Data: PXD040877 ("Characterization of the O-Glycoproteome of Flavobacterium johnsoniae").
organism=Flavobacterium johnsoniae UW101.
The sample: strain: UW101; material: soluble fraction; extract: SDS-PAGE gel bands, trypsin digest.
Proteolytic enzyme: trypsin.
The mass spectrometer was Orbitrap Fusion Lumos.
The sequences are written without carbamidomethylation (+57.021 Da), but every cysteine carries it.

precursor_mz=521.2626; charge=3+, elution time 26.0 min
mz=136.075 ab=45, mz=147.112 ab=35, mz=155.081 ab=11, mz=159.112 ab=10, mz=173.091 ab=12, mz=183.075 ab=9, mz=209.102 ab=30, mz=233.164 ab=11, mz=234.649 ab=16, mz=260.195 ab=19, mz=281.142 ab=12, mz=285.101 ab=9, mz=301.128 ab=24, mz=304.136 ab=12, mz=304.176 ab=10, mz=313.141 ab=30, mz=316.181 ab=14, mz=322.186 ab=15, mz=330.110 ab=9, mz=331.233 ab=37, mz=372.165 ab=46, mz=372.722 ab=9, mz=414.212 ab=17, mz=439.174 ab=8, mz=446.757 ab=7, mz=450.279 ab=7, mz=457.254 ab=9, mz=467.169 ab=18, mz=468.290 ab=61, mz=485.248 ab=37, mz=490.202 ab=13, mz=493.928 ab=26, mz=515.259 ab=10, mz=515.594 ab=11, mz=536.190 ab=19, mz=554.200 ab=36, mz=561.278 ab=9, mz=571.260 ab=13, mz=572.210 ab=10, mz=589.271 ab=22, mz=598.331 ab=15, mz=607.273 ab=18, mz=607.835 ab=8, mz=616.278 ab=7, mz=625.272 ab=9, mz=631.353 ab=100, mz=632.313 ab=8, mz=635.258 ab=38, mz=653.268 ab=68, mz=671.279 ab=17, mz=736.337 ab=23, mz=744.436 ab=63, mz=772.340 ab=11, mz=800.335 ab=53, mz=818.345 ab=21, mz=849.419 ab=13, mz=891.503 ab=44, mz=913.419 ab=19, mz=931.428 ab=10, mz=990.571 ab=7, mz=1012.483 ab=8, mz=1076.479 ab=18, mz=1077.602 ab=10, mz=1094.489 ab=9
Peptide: EAM(+15.99)HSVFLYHAIK
P(correct): 99%
Chemical formula: C72H108N18O19S
Calculated monoisotopic mass: 1560.7759 Da
Precursor mass error: -6.3 ppm
Share of listed intensity explained: 75%
Cleavages seen: 10 of 12
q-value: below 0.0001
Protein match: Methionine synthase (Fjoh_1510, A5FJS4)
Protein's organism: Flavobacterium johnsoniae
Neutral mass: 1560.766 Da
Ion assignments: immonium Y 136.08, y_1 147.11, a_2 173.09, b_2-H2O 183.08, int. HA 209.10, y_4^2 234.65, y_2 260.20, int. M(+15.99)H 285.10, int. YH 301.13, y_5^2 316.18, int. HAI 322.19, b_3-H2O 330.11, y_3 331.23, int. YHA 372.17, y_6^2 372.72, int. LYH 414.21, y_4-H2O 450.28, b_4-H2O 467.17, y_4 468.29, int. LYHA 485.25, parent-H2O^3 515.26, parent-H2O^3 13C 515.59, b_5-H2O 554.20, int. FLYH 561.28, b_5 572.21, b_10-H2O^2 607.27, y_10^2 607.84, b_10^2 616.28, y_5 631.35, b_6-H2O 653.27, b_6 671.28, y_6 744.44, b_7-H2O 800.34, b_7 818.35, y_7 891.50, b_8-H2O 913.42, b_8 931.43, y_8 990.57, b_9-H2O 1076.48, y_9 1077.60, b_9 1094.49